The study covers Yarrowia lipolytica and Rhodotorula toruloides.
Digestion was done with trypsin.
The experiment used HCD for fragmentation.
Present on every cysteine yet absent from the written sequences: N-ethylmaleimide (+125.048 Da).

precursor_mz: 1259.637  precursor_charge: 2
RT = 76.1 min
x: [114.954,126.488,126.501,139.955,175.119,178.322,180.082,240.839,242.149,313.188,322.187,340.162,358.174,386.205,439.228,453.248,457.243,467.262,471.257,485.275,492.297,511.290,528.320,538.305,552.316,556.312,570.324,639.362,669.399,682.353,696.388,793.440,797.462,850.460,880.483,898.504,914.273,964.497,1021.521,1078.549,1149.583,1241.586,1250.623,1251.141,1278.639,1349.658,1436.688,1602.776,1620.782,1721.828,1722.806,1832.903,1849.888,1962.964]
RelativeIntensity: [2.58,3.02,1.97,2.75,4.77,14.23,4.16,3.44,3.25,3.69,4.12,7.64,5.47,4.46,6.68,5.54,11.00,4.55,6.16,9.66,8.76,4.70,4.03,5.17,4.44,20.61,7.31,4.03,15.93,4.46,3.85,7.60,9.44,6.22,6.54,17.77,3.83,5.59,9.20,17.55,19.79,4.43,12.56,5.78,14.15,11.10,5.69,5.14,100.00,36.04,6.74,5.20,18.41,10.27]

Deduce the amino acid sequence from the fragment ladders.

The precursor at m/z 1259.637, charge 2+, has a neutral mass of 2517.259 Da.

y ladder (C-terminus first), start = water + proton (19.018):
y1 175.119: +156.101 = R
y2 322.187: +147.068 = F
y4 492.297: +170.110 = a gap that fits A + V, or G + L/I (order open)
y5 639.362: +147.065 = F
y6 696.388: +57.026 = G
y7 793.440: +97.052 = P
y8 850.460: +57.020 = G
y ion 964.497: +114.037 = possibly N, or G + G
y ion 1021.521: +57.024 = G
y ion 1078.549: +57.028 = G
y ion 1149.583: +71.034 = A
y ion 1278.639: +129.056 = E
y ion 1349.658: +71.019 = A
y ion 1436.688: +87.030 = S
y ion 1620.782: +184.094 = a gap that fits P + S (order open)
y ion 1721.828: +101.046 = T
y ion 1849.888: +128.060 = Q
y ion 1962.964: +113.076 = L/I
From the last y ion to the intact peptide (MH+): 555.30 = a gap of unknown composition

b ions: N-terminus first, starting mass one proton (1.007):
b ion 485.275: +484.268 = a gap of unknown composition
b ion 556.312: +71.037 = A
b ion 669.399: +113.087 = L/I
b ion 797.462: +128.063 = Q
b ion 898.504: +101.042 = T

Together the steps give [gap 484.268]ALQT[gap 184.094]SAEAGG[gap 114.037]GPGF[gap 170.110]FR, with each open stretch written as its mass. Any L could be I.

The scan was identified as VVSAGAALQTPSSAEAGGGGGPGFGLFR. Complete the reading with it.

484.268 Da is VVSAGA, whose residues add up to 484.265.
184.094 Da is PS, whose residues add up to 184.085.
114.037 Da is GG, whose residues add up to 114.043.
170.110 Da is GL, whose residues add up to 170.106.
Peptide mass: 2517.261 Da (calculated).

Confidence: 99%
Labelled peaks: {"y1": 175.119, "y2": 322.187, "y4": 492.297, "y5": 639.362, "y6": 696.388, "y7": 793.440, "y8": 850.460, "y10": 964.497, "y11": 1021.521, "y12": 1078.549, "y13": 1149.583, "y14": 1278.639, "y15": 1349.658, "y16": 1436.688, "y18": 1620.782, "y19": 1721.828, "y20": 1849.888, "y21": 1962.964, "b6": 485.275, "b7": 556.312, "b8": 669.399, "b9": 797.462, "b10": 898.504, "y18-18": 1602.776, "b6-18": 467.262, "b7-18": 538.305, "b10-18": 880.483, "a7": 528.320, "precursor-18^2": 1250.623, "precursor-17^2": 1251.141, "internal LQ": 242.149, "internal ALQ": 313.188}